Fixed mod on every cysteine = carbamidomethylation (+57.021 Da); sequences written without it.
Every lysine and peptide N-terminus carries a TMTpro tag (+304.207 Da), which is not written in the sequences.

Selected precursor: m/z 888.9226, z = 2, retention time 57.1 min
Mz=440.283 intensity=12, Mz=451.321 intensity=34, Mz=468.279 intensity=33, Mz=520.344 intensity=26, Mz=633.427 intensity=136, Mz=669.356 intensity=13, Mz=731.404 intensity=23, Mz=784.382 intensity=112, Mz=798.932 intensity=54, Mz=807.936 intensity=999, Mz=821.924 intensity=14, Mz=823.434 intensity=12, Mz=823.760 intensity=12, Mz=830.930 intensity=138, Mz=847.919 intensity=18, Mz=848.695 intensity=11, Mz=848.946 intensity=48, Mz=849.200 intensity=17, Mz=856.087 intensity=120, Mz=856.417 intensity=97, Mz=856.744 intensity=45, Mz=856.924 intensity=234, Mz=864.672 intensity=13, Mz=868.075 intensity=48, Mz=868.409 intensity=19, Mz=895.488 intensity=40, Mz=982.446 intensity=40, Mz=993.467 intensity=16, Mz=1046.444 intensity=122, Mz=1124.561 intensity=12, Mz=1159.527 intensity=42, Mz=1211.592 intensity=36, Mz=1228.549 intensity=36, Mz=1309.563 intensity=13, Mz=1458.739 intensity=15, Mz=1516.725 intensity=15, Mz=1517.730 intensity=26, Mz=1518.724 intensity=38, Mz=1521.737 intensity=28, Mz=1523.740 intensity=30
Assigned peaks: 451.321 is y1+, 731.404 is y3+, 993.467 is y5+, 1309.563 is y8+, 468.279 is b1+, 669.356 is b3+, 784.382 is b4+, 1046.444 is b6+, 1159.527 is b7+, 520.344 is y2-H3PO4+, 633.427 is y3-H3PO4+, 895.488 is y5-H3PO4+, 1124.561 is y7-H3PO4+, 1211.592 is y8-H3PO4+, 982.446 is b6-CH4SO+, 1228.549 is b8-H3PO4+, 440.283 is a1+, 856.924 is precursor-CH4SO++
What it could be:
1. YSNDM(ox)DLS(ph)K (prob. 99%)
Theoretical neutral mass: 1775.8298 Da
Error: +0.5 ppm
Bond coverage: 6 of 8
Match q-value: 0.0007
Protein match: Dynamin-like protein, putative (PF3D7_1218500, Q8I5M3)
Organism: Plasmodium falciparum
Precursor neutral mass: 1775.831 Da
Residues whose order the peaks leave open: S2-N3, M5-D6

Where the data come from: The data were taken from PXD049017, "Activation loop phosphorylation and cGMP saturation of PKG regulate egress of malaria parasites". Taxonomy: Plasmodium falciparum 3D7. The study examines how stimulation loop phosphorylation (T695) and cGMP binding regulate the Plasmodium falciparum cGMP-dependent protein kinase PKG during egress. Schizonts from a PKG-GFP control line and rapamycin-treated T695A and T695E mutant lines were synchronised with compound 2, released for 15 minutes, and profiled by TMTpro 18-plex phosphoproteomics. All conditions are mixed in each run. Experimental condition: strain: 3D7; material: schizonts; treatment: compound 2 for 2 h then washout for 15 min; extract: phosphopeptides (SMOAC TiO2 and Fe-NTA), high pH reversed-phase fraction; tmt mix: PKG-GFP control, pkg T695A and pkg T695E lines (rapamycin treated), 3 biological x 2 technical replicates; fraction: 4. The proteins had been digested by trypsin. Note that the data were acquired on Orbitrap Eclipse with CID fragmentation.